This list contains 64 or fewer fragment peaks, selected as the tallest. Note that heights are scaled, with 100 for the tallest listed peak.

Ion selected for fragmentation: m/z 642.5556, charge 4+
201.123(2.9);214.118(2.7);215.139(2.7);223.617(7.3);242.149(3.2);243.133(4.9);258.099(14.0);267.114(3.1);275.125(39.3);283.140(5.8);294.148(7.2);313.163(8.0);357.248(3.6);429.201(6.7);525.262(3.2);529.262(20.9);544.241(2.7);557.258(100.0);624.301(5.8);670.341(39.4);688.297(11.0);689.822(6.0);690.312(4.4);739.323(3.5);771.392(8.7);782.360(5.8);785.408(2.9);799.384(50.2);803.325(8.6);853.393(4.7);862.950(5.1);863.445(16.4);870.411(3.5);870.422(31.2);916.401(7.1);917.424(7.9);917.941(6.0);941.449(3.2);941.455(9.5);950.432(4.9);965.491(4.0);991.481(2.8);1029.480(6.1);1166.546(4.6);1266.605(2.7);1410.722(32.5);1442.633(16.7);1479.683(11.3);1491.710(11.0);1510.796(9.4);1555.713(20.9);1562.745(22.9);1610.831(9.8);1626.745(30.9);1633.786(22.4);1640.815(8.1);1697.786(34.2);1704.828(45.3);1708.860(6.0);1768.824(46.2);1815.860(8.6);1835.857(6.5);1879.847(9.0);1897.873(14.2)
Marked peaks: 294.148 is y2; 544.241 is y4; 688.297 is y6; 803.325 is y7; 916.401 is y8; 1166.546 is y10; 1442.633 is y12; 1555.713 is y13; 1626.745 is y14; 1697.786 is y15; 1768.824 is y16; 1897.873 is y17; 275.125 is b2; 429.201 is b4; 557.258 is b5; 670.341 is b6; 799.384 is b7; 870.422 is b8; 941.455 is b9; 624.301 is y6-64; 739.323 is y7-64; 965.491 is y9-64; 1491.710 is y13-64; 1562.745 is y14-64; 1704.828 is y16-64; 1879.847 is y17-18; 782.360 is b7-17; 853.393 is b8-17; 1633.786 is b15-18; 529.262 is a5; 771.392 is a7; 214.118 is int AAA; 215.139 is int IE-28; 242.149 is int QI; 243.133 is int IE; 283.140 is int PGQ
Putative peptide: HHPGQIEAAAIM[Oxidation]EHILDGSSYM[Oxidation]K
Assignment confidence: very high, 99%
Competing matches: none
Modifications: oxidation on M12 and oxidation on M22
Formula: C110H171N31O36S2
Share of listed intensity explained: 76%
Observed mass: 2566.193 Da
Order taken from the database: P3-G4, M12-E13, H14-I15, G18-S19, S20-Y21, M22-K23

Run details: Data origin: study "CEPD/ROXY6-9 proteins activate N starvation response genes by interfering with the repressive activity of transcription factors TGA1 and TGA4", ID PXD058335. Origin (species): Arabidopsis thaliana. The peptides come from proteins digested with trypsin. Instrument | Q Exactive HF. Charge deconvolution was applied to those fragments whose charge was readable.